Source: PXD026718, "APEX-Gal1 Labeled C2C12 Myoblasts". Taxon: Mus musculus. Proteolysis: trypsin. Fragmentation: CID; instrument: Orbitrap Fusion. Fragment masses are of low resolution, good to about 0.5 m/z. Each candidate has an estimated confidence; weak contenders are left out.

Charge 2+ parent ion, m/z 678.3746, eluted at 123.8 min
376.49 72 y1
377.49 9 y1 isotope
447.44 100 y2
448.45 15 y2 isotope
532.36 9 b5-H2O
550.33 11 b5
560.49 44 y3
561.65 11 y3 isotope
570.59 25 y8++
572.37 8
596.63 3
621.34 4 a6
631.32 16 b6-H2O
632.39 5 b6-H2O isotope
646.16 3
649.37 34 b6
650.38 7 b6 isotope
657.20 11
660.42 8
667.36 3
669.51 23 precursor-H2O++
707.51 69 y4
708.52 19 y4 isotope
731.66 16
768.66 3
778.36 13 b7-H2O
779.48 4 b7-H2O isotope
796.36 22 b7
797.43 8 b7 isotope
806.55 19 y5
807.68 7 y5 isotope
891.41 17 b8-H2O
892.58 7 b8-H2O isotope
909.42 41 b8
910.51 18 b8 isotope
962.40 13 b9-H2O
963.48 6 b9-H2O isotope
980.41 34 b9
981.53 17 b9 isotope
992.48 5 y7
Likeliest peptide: SEFGEVFLAK[+229.1629]
How sure: 0.99
Could also be: none in contention
PTMs: a TMT 6/10/11-plex tag on K10; Elemental formula: C61[13C]4H99N12[15N]O18; Error: +0.8 ppm; Share of listed intensity explained: 93%; Cleavages seen: 7 of 9; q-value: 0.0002; From protein: Inactive tyrosine-protein kinase 7 (Ptk7, Q8BKG3); Residues: 797-806; Organism: Mus musculus; Precursor neutral mass: 1354.735 Da; Order taken from the database: S1-E2, G4-E5